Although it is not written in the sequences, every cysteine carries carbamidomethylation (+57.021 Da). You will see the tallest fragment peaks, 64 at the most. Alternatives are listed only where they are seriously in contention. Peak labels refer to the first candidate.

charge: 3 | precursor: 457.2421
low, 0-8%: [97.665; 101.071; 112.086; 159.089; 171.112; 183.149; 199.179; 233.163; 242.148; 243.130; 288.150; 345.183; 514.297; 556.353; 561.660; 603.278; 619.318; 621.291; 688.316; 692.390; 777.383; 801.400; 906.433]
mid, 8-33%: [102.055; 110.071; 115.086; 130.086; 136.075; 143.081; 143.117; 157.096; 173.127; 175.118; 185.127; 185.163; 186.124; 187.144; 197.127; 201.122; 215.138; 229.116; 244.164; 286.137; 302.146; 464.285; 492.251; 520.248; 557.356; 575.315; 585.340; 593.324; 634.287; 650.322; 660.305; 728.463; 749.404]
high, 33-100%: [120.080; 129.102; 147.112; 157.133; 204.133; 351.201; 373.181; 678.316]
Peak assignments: [(147.11, "y(1)"), (204.13, "y(2)"), (351.20, "y(3)"), (464.29, "y(4)"), (593.32, "y(5)"), (692.39, "y(6)"), (373.18, "b(3)"), (520.25, "b(4)"), (621.29, "b(5)"), (678.32, "b(6)"), (777.38, "b(7)"), (906.43, "b(8)"), (129.10, "y(1)-H2O"), (130.09, "y(1)-NH3"), (186.12, "y(2)-H2O"), (575.32, "y(5)-H2O"), (302.15, "b(5)-H2O++"), (660.31, "b(6)-H2O"), (345.18, "a(3)"), (492.25, "a(4)"), (650.32, "a(6)"), (157.10, "internal GV"), (201.12, "internal VE-CO"), (215.14, "internal EI-CO"), (229.12, "internal VE"), (243.13, "internal EI"), (286.14, "internal GVE"), (102.06, "imm. E"), (112.09, "imm. R-NH3"), (120.08, "imm. F")]
Possible peptides: {"RSEFTGVEIFGK": 0.99}
Modifications: none; Elemental formula: C62H96N16O19; Calculated monoisotopic mass: 1368.7038 Da; Matched intensity: 66%; Backbone bonds with an ion: 9 of 11; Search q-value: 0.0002; Observed mass: 1368.704 Da; Residues whose order the peaks leave open: R1-E3

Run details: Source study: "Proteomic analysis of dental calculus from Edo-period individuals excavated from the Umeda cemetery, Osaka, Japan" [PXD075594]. Conditions of this sample: organism: Homo sapiens; material: dental calculus (archaeological). The digestion used trypsin. MS instrument: Q Exactive Plus | fragmentation: HCD.